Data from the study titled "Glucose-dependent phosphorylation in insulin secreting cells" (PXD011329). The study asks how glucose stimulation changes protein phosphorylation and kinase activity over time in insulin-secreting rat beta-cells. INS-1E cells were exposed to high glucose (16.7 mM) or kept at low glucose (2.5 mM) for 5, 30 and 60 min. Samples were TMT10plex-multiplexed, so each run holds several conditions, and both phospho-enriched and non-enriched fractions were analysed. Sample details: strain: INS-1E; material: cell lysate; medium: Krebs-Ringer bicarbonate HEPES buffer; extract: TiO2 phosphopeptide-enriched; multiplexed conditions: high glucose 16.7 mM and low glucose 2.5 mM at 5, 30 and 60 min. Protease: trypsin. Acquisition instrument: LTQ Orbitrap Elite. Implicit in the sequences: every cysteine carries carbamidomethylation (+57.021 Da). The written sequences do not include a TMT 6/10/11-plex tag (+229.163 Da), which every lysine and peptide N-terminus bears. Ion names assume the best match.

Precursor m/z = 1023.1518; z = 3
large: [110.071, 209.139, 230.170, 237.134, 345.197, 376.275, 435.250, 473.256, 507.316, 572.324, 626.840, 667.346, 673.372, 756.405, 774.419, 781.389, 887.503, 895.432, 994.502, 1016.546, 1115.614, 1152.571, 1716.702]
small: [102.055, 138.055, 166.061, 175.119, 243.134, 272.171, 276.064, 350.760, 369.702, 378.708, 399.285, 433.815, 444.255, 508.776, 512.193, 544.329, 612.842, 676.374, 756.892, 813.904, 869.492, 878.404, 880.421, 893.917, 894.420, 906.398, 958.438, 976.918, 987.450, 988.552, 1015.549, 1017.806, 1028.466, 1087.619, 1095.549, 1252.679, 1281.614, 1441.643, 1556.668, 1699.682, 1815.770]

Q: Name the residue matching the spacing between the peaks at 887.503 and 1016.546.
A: Subtraction gives 129.043, which matches the residue mass of glutamate (E) (129.043).

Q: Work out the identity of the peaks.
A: y1 376.275, y2 507.316, y3 667.346, y4 781.389, y5 895.432, y6 994.502, y7 1095.549, y8 1152.571, y9 1281.614, y10 1441.643, y11 1556.668, y12 1716.702, y13 1815.770, y14 2+ 976.918, b1 345.197, b2 473.256, b3 572.324, b4 673.372, b5 774.419, b6 887.503, b7 1016.546, b8 1115.614, b9 1252.679, b9 2+ 626.840, b10 2+ 676.374, b12 2+ 813.904, b13 2+ 893.917, b14 2+ 958.438, y5-NH3 878.404, y12-NH3 1699.682, b5-H2O 756.405, b6-H2O 869.492, b16-H2O 2+ 1028.466, a3 544.329, a7 988.552, a8 1087.619, int VH-CO 209.139, int VH 237.134, int LE 243.134, int CD 276.064, int HVCD 512.193, imm(E) 102.055, imm(H) 110.071, cleaved tag 230.170, b13 2+ iso1 894.420

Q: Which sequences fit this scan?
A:
* DQVTTLEVHVCDCEGTVNNCMK [99%]

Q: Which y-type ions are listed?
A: y1, y2, y3, y4, y5, y6, y7, y8, y9, y10, y11, y12, y13 and y14.

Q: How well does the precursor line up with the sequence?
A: The theoretical m/z is 1023.1501, which gives an error of +1.7 ppm.

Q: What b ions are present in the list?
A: b1, b2, b3, b4, b5, b6, b7, b8, b9, b10, b12, b13 and b14.

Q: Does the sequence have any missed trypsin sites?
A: No, none.